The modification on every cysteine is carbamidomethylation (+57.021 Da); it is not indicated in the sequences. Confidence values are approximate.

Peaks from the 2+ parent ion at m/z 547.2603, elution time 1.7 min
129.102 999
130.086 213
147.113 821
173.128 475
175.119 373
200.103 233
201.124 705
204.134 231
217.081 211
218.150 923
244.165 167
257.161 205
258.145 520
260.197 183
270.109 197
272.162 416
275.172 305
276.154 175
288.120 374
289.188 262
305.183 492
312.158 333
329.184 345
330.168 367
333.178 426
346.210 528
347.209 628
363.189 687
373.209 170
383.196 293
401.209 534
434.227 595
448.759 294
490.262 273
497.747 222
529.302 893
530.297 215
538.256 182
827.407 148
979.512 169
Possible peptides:
- QQDGGTTGTTK (confidence 0.60)
Measured neutral mass: 1092.506 Da
Fragment matches: [(129.10, "y1-H2O"), (147.11, "y1"), (333.18, "y7^2"), (130.09, "y1-NH3"), (538.26, "precursor-H2O^2")]

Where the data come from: This one is from Homo sapiens. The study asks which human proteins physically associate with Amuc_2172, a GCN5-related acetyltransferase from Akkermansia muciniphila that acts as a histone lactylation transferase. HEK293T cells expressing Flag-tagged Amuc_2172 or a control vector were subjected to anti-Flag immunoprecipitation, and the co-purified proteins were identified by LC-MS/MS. Experimental condition: strain: HEK293T; material: cells; genotype: overexpression of Flag-tagged Amuc_2172; treatment: bait: Flag-Amuc_2172; extract: anti-Flag immunoprecipitation. Proteolytic enzyme: trypsin. Measured on Orbitrap Fusion Lumos (HCD).